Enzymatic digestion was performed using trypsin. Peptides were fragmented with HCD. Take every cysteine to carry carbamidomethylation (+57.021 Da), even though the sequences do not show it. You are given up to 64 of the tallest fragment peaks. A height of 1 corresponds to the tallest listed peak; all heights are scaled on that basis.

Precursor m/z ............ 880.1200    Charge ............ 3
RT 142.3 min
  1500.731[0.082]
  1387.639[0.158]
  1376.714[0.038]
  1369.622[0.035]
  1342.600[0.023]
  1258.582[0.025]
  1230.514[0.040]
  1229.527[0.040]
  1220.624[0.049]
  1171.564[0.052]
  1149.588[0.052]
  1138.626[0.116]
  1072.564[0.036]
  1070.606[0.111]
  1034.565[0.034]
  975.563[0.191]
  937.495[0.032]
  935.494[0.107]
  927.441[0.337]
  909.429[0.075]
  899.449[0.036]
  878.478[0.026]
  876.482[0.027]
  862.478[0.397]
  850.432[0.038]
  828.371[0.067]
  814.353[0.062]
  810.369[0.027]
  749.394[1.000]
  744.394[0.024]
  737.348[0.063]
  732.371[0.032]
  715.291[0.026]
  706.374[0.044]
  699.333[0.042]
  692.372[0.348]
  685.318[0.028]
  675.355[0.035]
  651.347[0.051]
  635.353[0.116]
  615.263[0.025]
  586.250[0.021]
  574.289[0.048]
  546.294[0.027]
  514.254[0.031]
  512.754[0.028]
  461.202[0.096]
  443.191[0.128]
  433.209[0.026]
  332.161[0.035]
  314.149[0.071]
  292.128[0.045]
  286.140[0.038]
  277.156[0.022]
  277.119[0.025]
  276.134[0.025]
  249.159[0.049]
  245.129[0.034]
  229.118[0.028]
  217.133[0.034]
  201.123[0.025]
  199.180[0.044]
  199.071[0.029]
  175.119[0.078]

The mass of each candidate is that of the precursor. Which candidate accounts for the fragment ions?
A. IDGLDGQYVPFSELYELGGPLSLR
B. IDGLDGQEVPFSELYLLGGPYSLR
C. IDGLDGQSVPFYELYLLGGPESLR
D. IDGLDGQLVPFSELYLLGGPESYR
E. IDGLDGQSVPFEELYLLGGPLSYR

B, peptide IDGLDGQEVPFSELYLLGGPYSLR.

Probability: 99%
What each peak is: 175.119 y(1), 201.123 a(2), 217.133 int(PF-CO), 229.118 b(2), 245.129 int(PF), 249.159 int(LY-CO), 277.156 int(LY), 286.140 b(3), 314.149 int(PFS-H2O), 332.161 int(PFS), 461.202 int(PFSE), 514.254 b(5), 574.289 int(PFSEL), 635.353 y(5), 692.372 y(6), 699.333 b(7), 732.371 y(7)-NH3, 737.348 int(PFSELY), 749.394 y(7), 810.369 b(8)-H2O, 828.371 b(8), 862.478 y(8), 899.449 a(9), 909.429 b(9)-H2O, 927.441 b(9), 975.563 y(9), 1138.626 y(10), 1171.564 b(11), 1369.622 b(13)-H2O, 1387.639 b(13), 1500.731 b(14)